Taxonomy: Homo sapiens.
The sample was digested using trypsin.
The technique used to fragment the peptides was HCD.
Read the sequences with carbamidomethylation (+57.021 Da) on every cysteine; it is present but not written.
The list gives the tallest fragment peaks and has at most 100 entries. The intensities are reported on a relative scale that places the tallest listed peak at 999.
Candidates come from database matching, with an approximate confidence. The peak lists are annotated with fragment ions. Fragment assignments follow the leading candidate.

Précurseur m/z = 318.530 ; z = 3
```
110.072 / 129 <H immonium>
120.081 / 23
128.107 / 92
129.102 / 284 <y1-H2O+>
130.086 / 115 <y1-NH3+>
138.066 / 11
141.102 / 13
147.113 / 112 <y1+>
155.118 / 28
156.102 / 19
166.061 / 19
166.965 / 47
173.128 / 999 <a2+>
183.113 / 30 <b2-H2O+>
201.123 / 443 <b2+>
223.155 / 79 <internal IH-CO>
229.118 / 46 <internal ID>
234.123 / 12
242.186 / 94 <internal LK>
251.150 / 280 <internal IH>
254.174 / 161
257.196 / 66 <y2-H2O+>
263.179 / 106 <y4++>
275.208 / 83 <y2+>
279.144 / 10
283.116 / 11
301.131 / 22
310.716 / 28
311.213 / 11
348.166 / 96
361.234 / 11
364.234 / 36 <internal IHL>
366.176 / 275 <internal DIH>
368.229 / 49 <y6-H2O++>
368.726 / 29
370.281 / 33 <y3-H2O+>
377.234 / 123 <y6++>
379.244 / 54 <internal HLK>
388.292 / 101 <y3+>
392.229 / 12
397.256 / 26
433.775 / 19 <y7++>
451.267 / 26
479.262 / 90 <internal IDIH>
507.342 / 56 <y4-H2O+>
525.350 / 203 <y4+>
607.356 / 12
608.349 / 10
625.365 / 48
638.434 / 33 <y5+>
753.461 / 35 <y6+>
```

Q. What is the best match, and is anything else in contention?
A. SIDIHLKK [99%]